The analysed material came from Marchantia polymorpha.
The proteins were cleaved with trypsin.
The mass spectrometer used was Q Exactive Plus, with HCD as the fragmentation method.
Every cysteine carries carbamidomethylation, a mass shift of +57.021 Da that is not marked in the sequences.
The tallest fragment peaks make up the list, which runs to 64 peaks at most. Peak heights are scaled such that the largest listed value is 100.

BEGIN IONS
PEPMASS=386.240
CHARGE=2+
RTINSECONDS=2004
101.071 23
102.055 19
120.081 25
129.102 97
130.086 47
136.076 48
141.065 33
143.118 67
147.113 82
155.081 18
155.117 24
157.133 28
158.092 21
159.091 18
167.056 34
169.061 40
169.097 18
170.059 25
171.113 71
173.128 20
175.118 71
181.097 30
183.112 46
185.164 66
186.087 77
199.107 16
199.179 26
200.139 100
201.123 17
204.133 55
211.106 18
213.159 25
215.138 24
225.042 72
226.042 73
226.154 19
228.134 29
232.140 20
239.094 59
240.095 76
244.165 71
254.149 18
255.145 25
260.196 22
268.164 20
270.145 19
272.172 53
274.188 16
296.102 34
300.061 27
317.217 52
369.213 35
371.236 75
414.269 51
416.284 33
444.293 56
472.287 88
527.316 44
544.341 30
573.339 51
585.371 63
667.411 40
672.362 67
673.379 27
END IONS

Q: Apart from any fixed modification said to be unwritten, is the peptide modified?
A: No, none.

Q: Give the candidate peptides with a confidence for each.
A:
#1 NLQVIGK, high, 99%

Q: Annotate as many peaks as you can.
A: [(147.113, "y1"), (204.133, "y2"), (317.217, "y3"), (416.284, "y4"), (544.341, "y5"), (228.134, "b2"), (129.102, "y1-H2O"), (130.086, "y1-NH3"), (527.316, "y5-NH3"), (211.106, "b2-NH3"), (200.139, "a2"), (101.071, "imm(Q)")]

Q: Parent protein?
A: polynucleotide adenylyltransferase (AXG93_1356s1160, A0A176WRZ7), residues 292 to 298.

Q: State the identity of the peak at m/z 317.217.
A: The ion observed at m/z 317.217 is y3. It represents the last 3 residues (IGK), charge 1+.

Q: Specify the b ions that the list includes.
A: b2.